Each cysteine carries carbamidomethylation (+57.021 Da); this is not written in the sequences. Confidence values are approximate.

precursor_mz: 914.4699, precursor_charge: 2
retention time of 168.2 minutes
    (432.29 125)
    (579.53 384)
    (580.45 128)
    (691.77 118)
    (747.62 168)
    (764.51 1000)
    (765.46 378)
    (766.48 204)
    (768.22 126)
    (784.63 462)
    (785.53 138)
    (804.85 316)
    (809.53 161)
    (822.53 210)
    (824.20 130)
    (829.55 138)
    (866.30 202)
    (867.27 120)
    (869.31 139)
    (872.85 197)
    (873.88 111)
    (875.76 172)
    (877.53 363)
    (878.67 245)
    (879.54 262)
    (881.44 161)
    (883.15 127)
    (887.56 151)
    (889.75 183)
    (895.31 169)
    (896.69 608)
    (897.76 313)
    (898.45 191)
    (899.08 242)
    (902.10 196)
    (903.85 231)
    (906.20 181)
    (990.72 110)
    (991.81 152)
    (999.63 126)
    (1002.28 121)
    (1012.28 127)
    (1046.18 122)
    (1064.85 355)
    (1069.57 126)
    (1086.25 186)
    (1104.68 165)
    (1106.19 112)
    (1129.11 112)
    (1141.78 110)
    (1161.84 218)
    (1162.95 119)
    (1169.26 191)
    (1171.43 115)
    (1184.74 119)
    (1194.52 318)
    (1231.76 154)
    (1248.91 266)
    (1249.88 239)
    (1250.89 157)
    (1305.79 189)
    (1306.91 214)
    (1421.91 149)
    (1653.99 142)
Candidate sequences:
1. FLFDGSGNLLGQFSAVR (confident)
Mods: none | Chemical formula: C84H126N22O24 | Calculated mass: 1826.9315 Da | Precursor mass error: -3.4 ppm | Cleavages seen: 10 of 16 | Cleavage: one end was not made by the enzyme
Assigned peaks:
    (432.29 125) y4
    (579.53 384) y5
    (580.45 128) ?
    (691.77 118) ?
    (747.62 168) y7-17
    (764.51 1000) y7
    (765.46 378) y7 M+1
    (766.48 204) ?
    (768.22 126) ?
    (784.63 462) y15(2+)
    (785.53 138) ?
    (804.85 316) ?
    (809.53 161) ?
    (822.53 210) ?
    (824.20 130) ?
    (829.55 138) ?
    (866.30 202) ?
    (867.27 120) ?
    (869.31 139) ?
    (872.85 197) ?
    (873.88 111) ?
    (875.76 172) ?
    (877.53 363) y8
    (878.67 245) y8 M+1
    (879.54 262) ?
    (881.44 161) ?
    (883.15 127) ?
    (887.56 151) ?
    (889.75 183) ?
    (895.31 169) ?
    (896.69 608) ?
    (897.76 313) ?
    (898.45 191) ?
    (899.08 242) ?
    (902.10 196) ?
    (903.85 231) ?
    (906.20 181) ?
    (990.72 110) y9
    (991.81 152) ?
    (999.63 126) ?
    (1002.28 121) ?
    (1012.28 127) ?
    (1046.18 122) ?
    (1064.85 355) b10
    (1069.57 126) ?
    (1086.25 186) ?
    (1104.68 165) y10 or b11-17
    (1106.19 112) ?
    (1129.11 112) ?
    (1141.78 110) ?
    (1161.84 218) y11
    (1162.95 119) y11 M+1
    (1169.26 191) ?
    (1171.43 115) ?
    (1184.74 119) ?
    (1194.52 318) ?
    (1231.76 154) b12-18 or y12-17
    (1248.91 266) y12
    (1249.88 239) ?
    (1250.89 157) ?
    (1305.79 189) y13
    (1306.91 214) ?
    (1421.91 149) ?
    (1653.99 142) b16

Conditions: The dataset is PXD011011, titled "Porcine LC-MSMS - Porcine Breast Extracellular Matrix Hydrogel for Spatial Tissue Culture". Species sampled: Sus scrofa domesticus. Enzyme used for proteolysis: trypsin. The peptides were measured on LTQ Orbitrap Elite. Fragment tolerance: 0.5 m/z.